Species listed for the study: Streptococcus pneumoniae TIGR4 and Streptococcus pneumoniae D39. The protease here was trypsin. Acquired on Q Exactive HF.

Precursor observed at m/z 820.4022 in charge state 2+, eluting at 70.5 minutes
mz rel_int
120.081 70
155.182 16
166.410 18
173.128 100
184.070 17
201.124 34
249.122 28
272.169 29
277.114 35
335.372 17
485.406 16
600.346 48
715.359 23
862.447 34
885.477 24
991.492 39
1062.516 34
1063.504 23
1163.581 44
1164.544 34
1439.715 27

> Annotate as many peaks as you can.
120.081 = imm(F); 173.128 = a2; 201.124 = b2; 272.169 = y2; 600.346 = y5; 862.447 = y7; 991.492 = y8; 1062.516 = y9; 1163.581 = y10

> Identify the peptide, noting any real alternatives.
- TVFETAEFDNLTPR (near certain)

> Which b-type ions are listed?
b2.

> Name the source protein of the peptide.
Proline dipeptidase PepQ (pepQ, A0A0H2ZNZ1, Streptococcus pneumoniae), residues 114 to 127.